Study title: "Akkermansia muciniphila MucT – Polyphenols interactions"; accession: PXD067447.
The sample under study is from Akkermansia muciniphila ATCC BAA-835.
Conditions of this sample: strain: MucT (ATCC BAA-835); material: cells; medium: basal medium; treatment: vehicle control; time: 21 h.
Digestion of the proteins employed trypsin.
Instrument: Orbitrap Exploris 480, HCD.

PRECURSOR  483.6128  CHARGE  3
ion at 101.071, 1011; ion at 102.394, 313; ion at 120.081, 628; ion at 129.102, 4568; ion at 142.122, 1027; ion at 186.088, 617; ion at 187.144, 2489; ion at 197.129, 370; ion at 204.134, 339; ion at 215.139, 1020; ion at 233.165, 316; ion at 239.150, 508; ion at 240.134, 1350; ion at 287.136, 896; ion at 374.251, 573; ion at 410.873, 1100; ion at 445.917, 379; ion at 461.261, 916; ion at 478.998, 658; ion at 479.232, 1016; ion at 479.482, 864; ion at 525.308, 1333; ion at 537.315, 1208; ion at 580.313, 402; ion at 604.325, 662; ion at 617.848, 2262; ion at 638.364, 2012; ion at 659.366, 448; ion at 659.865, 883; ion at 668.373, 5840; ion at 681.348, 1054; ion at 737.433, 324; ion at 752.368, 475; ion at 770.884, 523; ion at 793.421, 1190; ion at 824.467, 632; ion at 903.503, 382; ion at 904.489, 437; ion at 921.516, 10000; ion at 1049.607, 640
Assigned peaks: {"y3+": 374.251, "y4+": 537.315, "y5+": 638.364, "y6+": 737.433, "y7+": 824.467, "y8+": 921.516, "y8++": 461.261, "y9+": 1049.607, "y9++": 525.308, "y11++": 617.848, "y12++": 668.373, "y12+++": 445.917, "b2+": 215.139, "y1-H2O+": 129.102, "y8-H2O+": 903.503, "y8-NH3+": 904.489, "y12-H2O++": 659.366, "y12-NH3++": 659.865, "b2-H2O+": 197.129, "a2+": 187.144, "internal GQ": 186.088, "internal TGQ": 287.136, "imm(Q)": 101.071}
Proposed peptide: ITGQKPSVTYARK - 99%
Mods: none; Molecular formula: C64H109N19O19; Calculated mass: 1447.8147 Da; Precursor mass error: +1.3 ppm; Explained intensity: 76%; Bond coverage: 9 of 12; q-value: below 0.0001; Taxon: Akkermansia muciniphila